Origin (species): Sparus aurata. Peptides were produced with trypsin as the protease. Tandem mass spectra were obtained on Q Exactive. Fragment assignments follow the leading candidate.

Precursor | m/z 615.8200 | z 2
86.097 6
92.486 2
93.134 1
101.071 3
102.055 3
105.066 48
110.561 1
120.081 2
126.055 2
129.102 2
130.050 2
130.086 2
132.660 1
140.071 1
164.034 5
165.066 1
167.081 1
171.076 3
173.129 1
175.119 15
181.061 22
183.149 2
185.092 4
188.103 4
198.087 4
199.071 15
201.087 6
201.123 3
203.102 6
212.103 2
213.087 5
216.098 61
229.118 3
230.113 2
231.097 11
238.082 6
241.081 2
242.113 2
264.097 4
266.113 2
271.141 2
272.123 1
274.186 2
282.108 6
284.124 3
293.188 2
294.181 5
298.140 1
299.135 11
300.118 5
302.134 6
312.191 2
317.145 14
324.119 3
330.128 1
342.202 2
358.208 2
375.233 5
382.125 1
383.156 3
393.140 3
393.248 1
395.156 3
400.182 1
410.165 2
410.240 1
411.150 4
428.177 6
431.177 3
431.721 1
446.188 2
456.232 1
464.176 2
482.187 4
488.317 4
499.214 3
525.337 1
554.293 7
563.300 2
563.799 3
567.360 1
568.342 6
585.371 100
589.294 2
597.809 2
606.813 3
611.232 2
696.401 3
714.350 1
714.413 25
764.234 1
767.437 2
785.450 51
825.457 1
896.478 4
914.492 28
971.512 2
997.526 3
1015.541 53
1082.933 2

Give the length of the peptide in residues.
11 residues.

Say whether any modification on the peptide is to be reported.
No, none.

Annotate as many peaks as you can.
175.119 y1 +R; 274.186 y2 +V; 375.233 y3 +T; 488.317 y4 +L; 585.371 y5 +P; 293.188 y5(2+); 714.413 y6 +E; 785.450 y7 +A; 914.492 y8 +E; 1015.541 y9 +T; 216.098 b2 +SQ; 317.145 b3 +T; 446.188 b4 +E; 358.208 y3-NH3; 567.360 y5-H2O; 568.342 y5-NH3; 696.401 y6-H2O; 767.437 y7-H2O; 896.478 y8-H2O; 997.526 y9-H2O; 563.300 y10-H2O(2+); 198.087 b2-H2O; 199.071 b2-NH3; 299.135 b3-H2O; 300.118 b3-NH3; 428.177 b4-H2O; 499.214 b5-H2O; 188.103 a2; 606.813 prec-H2O(2+); 173.129 internal TV-CO; 201.087 internal EA; 201.123 internal TV; 203.102 internal TE-CO; 212.103 internal QT-H2O; 213.087 internal TE-H2O; 230.113 internal QT; 231.097 internal TE; 284.124 internal TEA-H2O; 294.181 internal PLT-H2O; 298.140 internal AEP; 302.134 internal TEA; 312.191 internal PLT; 330.128 internal EAE; 431.177 internal TEAE; 86.097 imm. L/I; 101.071 imm. Q; 102.055 imm. E; 563.799 y10-H2O(2+) isotope

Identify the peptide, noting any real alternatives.
1. SQTEAEPLTVR - very high, 99%

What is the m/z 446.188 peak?
Assignment for m/z 446.188: b4, i.e. the first 4 residues (SQTE), charge 1+.

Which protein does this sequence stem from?
Enoyl-CoA hydratase domain-containing protein 3, mitochondrial (ECHDC3, A0A671XYS3), residues 29 to 39.